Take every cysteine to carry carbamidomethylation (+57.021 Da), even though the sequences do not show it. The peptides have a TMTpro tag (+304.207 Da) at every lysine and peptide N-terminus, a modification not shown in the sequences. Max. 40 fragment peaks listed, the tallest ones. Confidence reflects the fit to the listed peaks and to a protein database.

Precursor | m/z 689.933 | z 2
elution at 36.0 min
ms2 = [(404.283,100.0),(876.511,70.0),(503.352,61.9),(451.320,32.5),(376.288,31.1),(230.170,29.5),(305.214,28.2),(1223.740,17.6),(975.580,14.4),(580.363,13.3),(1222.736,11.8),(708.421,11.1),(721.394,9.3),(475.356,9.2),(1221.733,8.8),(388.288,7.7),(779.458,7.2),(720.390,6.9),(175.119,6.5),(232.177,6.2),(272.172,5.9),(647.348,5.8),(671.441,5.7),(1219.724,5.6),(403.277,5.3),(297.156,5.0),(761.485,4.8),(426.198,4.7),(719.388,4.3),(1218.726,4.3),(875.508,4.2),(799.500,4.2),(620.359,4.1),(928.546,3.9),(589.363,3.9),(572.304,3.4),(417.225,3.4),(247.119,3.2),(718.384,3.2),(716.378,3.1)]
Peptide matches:
  VVPAQEK (confidence 0.99)
Mods: only the fixed ones; Molecular formula: C50[13C]14H109N11[15N]4O17; Bond coverage: 6 of 6; Order not fixed by the main ion series: none
Annotation: 451.320 [y1]; 580.363 [y2]; 708.421 [y3]; 779.458 [y4]; 876.511 [y5]; 975.580 [y6]; 404.283 [b1]; 503.352 [b2]; 671.441 [b4]; 799.500 [b5]; 928.546 [b6]; 376.288 [a1]; 475.356 [a2]; 297.156 [int PAQ]; 426.198 [int PAQE]; 305.214 [cleaved tag]

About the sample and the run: The biological source of the sample is Arabidopsis thaliana. Nine-day-old seedlings were lysed in SDT buffer, digested with trypsin by FASP, and 100 µg peptides per sample were TMT-labelled. The pooled peptides were fractionated and analysed by LC-MS/MS on a Q Exactive HF. Experimental condition: material: seedlings; medium: MS solid medium. Proteins were cut into peptides with trypsin. Note that the data were acquired on Q Exactive HF with HCD fragmentation.